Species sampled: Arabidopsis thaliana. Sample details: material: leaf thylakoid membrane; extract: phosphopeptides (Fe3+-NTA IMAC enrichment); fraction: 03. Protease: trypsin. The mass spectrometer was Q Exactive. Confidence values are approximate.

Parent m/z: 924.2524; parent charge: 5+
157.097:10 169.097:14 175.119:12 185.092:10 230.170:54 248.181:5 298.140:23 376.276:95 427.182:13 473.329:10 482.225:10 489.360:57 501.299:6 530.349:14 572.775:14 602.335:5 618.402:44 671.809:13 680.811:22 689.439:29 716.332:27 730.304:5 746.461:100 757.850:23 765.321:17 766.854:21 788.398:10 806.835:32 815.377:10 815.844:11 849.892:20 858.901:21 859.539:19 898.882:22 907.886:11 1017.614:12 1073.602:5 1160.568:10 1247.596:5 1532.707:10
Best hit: [+229.1629]-RDTAGSES[+79.9663]ESEATPSPAEESGSGEDK[+229.1629]EVEISAIGAEIK[+229.1629] 50%; or [+229.1629]-RDTAGS[+79.9663]ESESEATPSPAEESGSGEDK[+229.1629]EVEISAIGAEIK[+229.1629] 30%; or anything else 20%
The site of the modification is ambiguous.
Neutral mass: 4616.226 Da
Annotation (first sequence): {"internal PS-CO": 157.097, "internal PA": 169.097, "internal PS": 185.092, "tag ion": 230.170, "internal PAE": 298.140, "y1": 376.276, "internal PAEE": 427.182, "internal PSPAE": 482.225, "y2": 489.360, "b2": 501.299, "b9-H3PO4++": 572.775, "internal EDK[+229.1629]": 602.335, "y3": 618.402, "b11-H3PO4++": 680.811, "y4": 689.439, "b12-H3PO4++": 716.332, "y5": 746.461, "b12++": 765.321, "b13-H3PO4++": 766.854, "b13-H2O++": 806.835, "b14-H3PO4++": 815.377, "b13++": 815.844, "b15-H3PO4++": 858.901, "y6": 859.539, "b15-H2O++": 898.882, "b15++": 907.886, "y8": 1017.614, "y16++": 1073.602, "b13-H3PO4": 1532.707}